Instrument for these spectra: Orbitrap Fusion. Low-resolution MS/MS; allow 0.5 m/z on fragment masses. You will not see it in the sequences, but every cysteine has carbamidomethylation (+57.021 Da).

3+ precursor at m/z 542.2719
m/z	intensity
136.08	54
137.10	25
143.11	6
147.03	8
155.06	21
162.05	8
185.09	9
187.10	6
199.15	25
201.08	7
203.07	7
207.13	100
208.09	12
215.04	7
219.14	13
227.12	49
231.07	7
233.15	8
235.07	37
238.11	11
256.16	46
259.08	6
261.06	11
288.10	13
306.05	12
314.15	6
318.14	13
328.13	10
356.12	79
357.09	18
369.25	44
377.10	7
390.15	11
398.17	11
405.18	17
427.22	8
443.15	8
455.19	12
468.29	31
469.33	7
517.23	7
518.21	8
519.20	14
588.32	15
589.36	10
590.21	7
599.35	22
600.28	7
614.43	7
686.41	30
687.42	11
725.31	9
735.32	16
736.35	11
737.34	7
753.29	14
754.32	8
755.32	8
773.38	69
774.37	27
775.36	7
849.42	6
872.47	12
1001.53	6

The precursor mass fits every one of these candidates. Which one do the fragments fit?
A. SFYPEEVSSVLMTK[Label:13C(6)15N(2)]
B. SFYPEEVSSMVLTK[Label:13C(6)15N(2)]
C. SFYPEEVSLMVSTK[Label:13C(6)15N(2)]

B - SFYPEEVSSMVLTK[Label:13C(6)15N(2)]. Matching the b and y ions to the spectrum gives 11 for A, 14 for B and 10 for C.

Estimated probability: 99%
Ion assignments:
- 155.06: y1+
- 256.16: y2+
- 369.25: y3+
- 185.09: y3++
- 468.29: y4+
- 599.35: y5+
- 686.41: y6+
- 773.38: y7+
- 872.47: y8+
- 1001.53: y9+
- 614.43: y11++
- 235.07: b2+
- 398.17: b3+
- 753.29: b6+
- 238.11: y2-H2O+
- 735.32: b6-H2O+
- 207.13: a2+
- 725.31: a6+
- 136.08: Y immonium
- 469.33: y4+ iso1
- 600.28: y5+ iso1
- 687.42: y6+ iso1
- 754.32: b6+ iso1
- 774.37: y7+ iso1